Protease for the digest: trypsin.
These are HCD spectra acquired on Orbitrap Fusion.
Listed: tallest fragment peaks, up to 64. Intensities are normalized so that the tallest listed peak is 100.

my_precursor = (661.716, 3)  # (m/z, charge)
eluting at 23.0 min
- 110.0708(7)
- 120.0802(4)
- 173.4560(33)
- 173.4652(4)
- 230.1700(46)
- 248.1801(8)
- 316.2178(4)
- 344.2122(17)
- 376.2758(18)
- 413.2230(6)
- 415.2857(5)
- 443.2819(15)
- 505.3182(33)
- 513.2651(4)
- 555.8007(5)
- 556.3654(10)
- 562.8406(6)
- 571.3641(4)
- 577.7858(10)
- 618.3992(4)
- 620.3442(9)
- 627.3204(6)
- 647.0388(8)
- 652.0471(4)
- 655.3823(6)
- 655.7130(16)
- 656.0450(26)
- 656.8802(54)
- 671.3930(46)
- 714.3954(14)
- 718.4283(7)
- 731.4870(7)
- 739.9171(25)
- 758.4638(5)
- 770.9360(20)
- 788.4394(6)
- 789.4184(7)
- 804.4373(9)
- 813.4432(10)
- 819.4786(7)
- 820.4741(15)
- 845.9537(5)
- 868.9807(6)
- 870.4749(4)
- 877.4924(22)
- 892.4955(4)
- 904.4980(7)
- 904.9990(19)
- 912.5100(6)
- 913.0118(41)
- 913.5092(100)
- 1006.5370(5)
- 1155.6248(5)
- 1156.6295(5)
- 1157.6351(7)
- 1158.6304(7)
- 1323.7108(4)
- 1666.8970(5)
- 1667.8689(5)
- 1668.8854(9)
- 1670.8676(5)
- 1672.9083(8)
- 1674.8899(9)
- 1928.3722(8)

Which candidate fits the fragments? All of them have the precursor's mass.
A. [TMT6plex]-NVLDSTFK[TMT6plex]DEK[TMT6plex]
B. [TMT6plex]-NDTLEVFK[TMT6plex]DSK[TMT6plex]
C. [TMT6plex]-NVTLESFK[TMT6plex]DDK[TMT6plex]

A; [TMT6plex]-NVLDSTFK[TMT6plex]DEK[TMT6plex]. Series b and y, matched ions: 15 for A, 4 for B and 6 for C.

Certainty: 99%
Assigned peaks:
376.2758 → y1
505.3182 → y2
620.3442 → y3
562.8406 → y5^2
656.8802 → y7^2
714.3954 → y8^2
770.9360 → y9^2
820.4741 → y10^2
344.2122 → b1
443.2819 → b2
556.3654 → b3
671.3930 → b4
1006.5370 → b7
739.9171 → b9^2
804.4373 → b10^2
316.2178 → a1
415.2857 → a2
655.7130 → precursor-H2O^3
656.0450 → precursor-NH3^3
120.0802 → F immonium
230.1700 → tag ion